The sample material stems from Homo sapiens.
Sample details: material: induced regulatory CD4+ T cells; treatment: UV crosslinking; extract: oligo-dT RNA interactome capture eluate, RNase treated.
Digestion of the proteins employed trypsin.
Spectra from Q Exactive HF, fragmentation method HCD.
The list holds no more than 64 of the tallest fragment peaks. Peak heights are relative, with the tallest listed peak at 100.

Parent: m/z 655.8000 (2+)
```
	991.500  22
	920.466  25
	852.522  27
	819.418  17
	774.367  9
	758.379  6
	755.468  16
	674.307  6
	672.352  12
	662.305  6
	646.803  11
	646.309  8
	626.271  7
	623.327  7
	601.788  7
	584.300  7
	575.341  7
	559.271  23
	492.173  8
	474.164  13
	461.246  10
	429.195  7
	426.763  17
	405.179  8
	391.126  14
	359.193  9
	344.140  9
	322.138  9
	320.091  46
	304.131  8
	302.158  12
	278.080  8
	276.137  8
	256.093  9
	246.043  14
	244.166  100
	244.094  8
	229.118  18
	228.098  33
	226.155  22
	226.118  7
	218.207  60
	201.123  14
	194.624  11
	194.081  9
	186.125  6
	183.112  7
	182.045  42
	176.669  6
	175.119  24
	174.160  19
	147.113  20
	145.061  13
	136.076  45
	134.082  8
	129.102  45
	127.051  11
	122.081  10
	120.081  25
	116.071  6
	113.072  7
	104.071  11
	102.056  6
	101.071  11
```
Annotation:
* 102.056 = imm. E
* 120.081 = imm. F
* 129.102 = y1-H2O
* 145.061 = a1
* 147.113 = y1
* 226.155 = y2-H2O
* 244.166 = y2
* 256.093 = b2-CH4SO
* 320.091 = b2
* 359.193 = y3
* 391.126 = b3
* 429.195 = LAED internal
* 474.164 = b4-H2O
* 492.173 = b4
* 559.271 = y5
* 646.803 = p-H2O^2
* 672.352 = y6
* 819.418 = y7
* 920.466 = y8
* 991.500 = y9
Proposed peptide: [Carbamidomethyl]-DM[Oxidation]ATFLAEDPK
Probability: 0.80
Could also be: D[Carbamidomethyl]M[Oxidation]ATFLAEDPK - 0.10
Same sequence; the site is what is uncertain.